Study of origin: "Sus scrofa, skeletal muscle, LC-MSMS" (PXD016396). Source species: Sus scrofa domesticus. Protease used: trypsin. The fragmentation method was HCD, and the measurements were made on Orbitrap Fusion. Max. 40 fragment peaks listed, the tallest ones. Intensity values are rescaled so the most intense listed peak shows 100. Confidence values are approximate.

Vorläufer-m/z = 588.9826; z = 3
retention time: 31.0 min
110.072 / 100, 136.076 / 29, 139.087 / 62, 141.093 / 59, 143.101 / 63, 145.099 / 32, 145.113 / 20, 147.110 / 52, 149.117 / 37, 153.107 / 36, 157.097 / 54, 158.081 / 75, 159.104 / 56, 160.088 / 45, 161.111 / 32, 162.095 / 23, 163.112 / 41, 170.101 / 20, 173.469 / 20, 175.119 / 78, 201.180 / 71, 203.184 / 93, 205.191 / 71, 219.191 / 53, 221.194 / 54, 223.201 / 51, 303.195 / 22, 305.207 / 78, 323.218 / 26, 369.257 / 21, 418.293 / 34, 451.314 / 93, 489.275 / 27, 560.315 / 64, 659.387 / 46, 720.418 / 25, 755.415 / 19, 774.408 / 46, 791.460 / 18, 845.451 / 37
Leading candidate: K(itraq8)ATDAEADVASLNR, good
Mods: an iTRAQ 8-plex tag on K1
Elemental formula: C66[13C]7H125N22[15N]O27
Precursor error: -3.4 ppm
Matched intensity: 19%
Bond coverage: 9 of 13
Stretches of unproven order: K1-T3, S11-N13
Labelled peaks:
- 175.119: y1
- 303.195: b3 2+
- 489.275: y4
- 560.315: y5
- 659.387: y6
- 720.418: b4
- 774.408: y7
- 791.460: b5
- 845.451: y8